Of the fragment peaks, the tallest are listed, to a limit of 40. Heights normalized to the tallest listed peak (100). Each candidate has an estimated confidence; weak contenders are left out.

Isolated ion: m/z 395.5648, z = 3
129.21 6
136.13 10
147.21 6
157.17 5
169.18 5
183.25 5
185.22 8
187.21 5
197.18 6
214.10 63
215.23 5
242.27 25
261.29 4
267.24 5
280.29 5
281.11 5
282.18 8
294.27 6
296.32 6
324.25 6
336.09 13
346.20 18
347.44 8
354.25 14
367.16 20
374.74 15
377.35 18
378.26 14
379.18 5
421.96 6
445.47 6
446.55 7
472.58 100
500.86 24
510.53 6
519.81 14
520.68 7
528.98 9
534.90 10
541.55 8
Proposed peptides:
1. (+57.02)-ALTGGIAHLFK (prob. 0.40)
2. ALTGGIAH(+57.02)LFK (prob. 0.30)
3. other (prob. 0.30)
Observed mass: 1183.673 Da
Peaks accounted for under the best match:
y1: 147.21
y2: 294.27
y8(2+): 421.96
y9(2+): 472.58
y10(2+): 528.98
b2: 242.27
b9(2+): 446.55
a2: 214.10
b10(2+) or y10-H2O(2+): 519.81

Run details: The sample comes from Mus musculus. The sample: strain: C57BL/6J; material: soleus muscle; treatment: spaceflight. Protease: trypsin. Acquisition instrument: LTQ Orbitrap Elite. MS2 resolution: low (0.5 m/z tolerance).